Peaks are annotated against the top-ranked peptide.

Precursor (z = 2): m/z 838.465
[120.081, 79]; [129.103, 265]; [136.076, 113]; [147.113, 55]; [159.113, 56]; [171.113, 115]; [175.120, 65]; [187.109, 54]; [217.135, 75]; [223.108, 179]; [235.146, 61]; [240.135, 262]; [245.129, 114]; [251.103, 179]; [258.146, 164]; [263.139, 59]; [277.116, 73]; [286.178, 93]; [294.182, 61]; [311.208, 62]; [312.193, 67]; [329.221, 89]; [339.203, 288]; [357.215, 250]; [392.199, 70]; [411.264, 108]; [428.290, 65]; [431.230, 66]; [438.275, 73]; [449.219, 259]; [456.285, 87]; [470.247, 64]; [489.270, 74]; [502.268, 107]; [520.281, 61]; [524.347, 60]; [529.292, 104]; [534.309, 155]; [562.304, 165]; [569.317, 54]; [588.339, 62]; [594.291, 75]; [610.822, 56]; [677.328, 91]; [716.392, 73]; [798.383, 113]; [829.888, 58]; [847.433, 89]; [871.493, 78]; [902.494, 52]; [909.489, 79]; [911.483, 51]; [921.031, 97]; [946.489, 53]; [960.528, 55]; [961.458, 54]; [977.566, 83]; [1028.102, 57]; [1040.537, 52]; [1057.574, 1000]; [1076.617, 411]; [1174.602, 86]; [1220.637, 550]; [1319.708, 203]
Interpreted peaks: y1 +K 147.113, y4 +NDI 489.270, y5 +V 588.339, y7 +MQ 847.433, y9 +PL 1057.574, y9²⁺ 529.292, y10 +Y 1220.637, y10²⁺ 610.822, y11 +V 1319.708, b2 +VA 171.113, b3 +S 258.146, b4 +V 357.215, b5 +V 456.285, b7 +YP 716.392, b9 +LM 960.528, y1-H2O 129.103, y9-NH3 1040.537, y9-H2O²⁺ 520.281, b3-H2O 240.135, b4-H2O 339.203, b5-H2O 438.275, a4 329.221, a5 428.290, internal SV-CO 159.113, internal SV 187.109, internal VY-CO 235.146, internal VY 263.139, internal SVV 286.178, internal PLMQ 470.247, internal PLMQV 569.317, imm Y 136.076
Best candidate: VASVVYPLMQVNDIK (confidence 99%)
Modified residues: none
Formula: C76H126N18O22S
Calculated monoisotopic mass: 1674.9015 Da
Backbone bonds with an ion: 11 of 14
Protein: Tyrosine--tRNA ligase (tyrS, Q6M0K7)
Precursor neutral mass: 1674.915 Da
Residues the ladder does not order: V1-A2, N12-I14

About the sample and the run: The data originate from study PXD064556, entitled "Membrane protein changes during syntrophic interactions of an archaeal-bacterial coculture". The study covers Nitratidesulfovibrio vulgaris str. Hildenborough and Methanococcus maripaludis S2. The sample: treatment: monoculture; material: whole cells; medium: CCMA medium, anaerobic, 37 °C; time: stationary phase. Digestion of the proteins employed trypsin. Instrument: Orbitrap Exploris 480 (fragmentation by HCD).